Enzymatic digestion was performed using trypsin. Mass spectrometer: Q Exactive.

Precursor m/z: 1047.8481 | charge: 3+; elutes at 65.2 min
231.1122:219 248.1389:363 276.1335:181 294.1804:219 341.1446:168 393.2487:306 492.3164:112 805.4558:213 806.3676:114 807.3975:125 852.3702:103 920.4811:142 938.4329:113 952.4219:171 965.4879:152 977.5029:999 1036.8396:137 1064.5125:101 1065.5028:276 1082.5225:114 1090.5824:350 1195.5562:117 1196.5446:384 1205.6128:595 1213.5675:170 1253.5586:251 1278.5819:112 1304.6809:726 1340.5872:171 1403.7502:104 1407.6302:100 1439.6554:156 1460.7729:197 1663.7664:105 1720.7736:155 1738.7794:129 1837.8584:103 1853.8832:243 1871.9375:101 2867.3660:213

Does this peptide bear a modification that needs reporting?
No, none to report.

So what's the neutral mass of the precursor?
Subtract 1.00728 from the m/z and multiply the result by 3: 3140.522 Da.

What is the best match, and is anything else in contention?
QFPTSGDHVLMGPGEGAGVVDIGDNQAVVFK (0.99)

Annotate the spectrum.
294.1804 y2 +FK, 393.2487 y3 +V, 492.3164 y4 +V, 805.4558 y7 +NQA, 920.4811 y8 +D, 977.5029 y9 +G, 1090.5824 y10 +I, 1205.6128 y11 +D, 1304.6809 y12 +V, 1403.7502 y13 +V, 1460.7729 y14 +G, 1871.9375 y19, 276.1335 b2 +QF, 1082.5225 b10, 1213.5675 b11 +M, 1738.7794 b18, 1837.8584 b19 +V, 952.4219 b9-NH3, 1064.5125 b10-H2O, 1065.5028 b10-NH3, 1195.5562 b11-H2O, 1196.5446 b11-NH3, 1253.5586 b12-NH3, 1407.6302 b14-NH3, 1720.7736 b18-H2O, 248.1389 a2, 341.1446 internal GPGE

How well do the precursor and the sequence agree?
Using the theoretical m/z of 1047.8485, one obtains an error of -0.4 ppm.

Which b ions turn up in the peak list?
b2, b10, b11, b18 and b19.